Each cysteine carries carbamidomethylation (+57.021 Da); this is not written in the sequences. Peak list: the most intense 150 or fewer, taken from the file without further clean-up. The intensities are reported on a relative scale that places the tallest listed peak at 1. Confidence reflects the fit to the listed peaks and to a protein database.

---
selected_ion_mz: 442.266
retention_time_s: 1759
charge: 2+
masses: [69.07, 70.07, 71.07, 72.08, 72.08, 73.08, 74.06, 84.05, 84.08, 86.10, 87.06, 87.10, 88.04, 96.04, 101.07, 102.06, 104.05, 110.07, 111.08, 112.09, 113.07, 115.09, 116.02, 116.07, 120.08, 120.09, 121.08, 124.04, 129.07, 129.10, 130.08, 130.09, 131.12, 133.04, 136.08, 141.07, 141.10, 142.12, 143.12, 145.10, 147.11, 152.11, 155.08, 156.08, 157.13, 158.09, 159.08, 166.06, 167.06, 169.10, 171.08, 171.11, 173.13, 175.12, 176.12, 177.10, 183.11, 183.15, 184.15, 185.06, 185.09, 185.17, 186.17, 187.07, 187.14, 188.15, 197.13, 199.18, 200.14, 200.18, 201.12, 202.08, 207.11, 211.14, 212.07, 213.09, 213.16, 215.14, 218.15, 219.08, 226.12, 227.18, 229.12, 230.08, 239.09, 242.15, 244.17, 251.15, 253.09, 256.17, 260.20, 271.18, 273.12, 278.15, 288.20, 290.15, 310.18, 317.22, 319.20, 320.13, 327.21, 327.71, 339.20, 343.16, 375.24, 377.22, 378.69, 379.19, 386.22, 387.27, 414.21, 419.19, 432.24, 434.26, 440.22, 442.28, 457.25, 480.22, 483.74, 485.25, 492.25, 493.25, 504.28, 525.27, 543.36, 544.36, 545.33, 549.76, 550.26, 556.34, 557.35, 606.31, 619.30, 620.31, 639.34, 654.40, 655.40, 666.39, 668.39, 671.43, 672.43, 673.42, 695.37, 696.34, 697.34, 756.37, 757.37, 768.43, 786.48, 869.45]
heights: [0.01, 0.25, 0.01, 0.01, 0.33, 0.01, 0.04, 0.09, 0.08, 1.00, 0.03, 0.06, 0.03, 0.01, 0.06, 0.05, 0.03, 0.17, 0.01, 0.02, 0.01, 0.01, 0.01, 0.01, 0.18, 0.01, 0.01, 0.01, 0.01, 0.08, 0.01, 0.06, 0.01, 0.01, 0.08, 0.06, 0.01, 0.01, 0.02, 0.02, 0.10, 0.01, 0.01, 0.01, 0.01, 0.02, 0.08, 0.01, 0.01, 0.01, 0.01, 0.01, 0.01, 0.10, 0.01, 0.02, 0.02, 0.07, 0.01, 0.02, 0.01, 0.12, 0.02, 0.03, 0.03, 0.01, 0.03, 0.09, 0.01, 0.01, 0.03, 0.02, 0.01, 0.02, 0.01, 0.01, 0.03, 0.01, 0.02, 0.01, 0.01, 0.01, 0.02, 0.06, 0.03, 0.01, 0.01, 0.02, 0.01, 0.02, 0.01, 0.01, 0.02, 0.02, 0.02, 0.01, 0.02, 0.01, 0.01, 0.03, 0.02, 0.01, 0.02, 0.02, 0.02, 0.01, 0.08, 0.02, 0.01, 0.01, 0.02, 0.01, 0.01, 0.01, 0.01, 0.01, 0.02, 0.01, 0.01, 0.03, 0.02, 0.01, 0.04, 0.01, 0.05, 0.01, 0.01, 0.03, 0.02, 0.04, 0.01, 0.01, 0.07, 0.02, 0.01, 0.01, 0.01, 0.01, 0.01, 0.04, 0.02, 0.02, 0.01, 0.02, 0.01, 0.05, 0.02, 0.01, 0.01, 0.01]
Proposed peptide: VAAPVEVAK (50%); or something else (50%)
Neutral mass: 882.517 Da
Fragment matches:
70.07  immonium P
71.07  immonium P M+1
72.08  immonium V
73.08  immonium V M+1
84.05  immonium E-H2O
84.08  immonium K-NH3
102.06  immonium E
129.10  y1-H2O
130.09  y1-NH3
143.12  a2
147.11  y1
171.11  b2
200.14  y2-H2O
201.12  y2-NH3
218.15  y2
242.15  b3
317.22  y3
339.20  b4
545.33  y5

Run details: The peptides come from proteins digested with trypsin. Peptides were fragmented with HCD.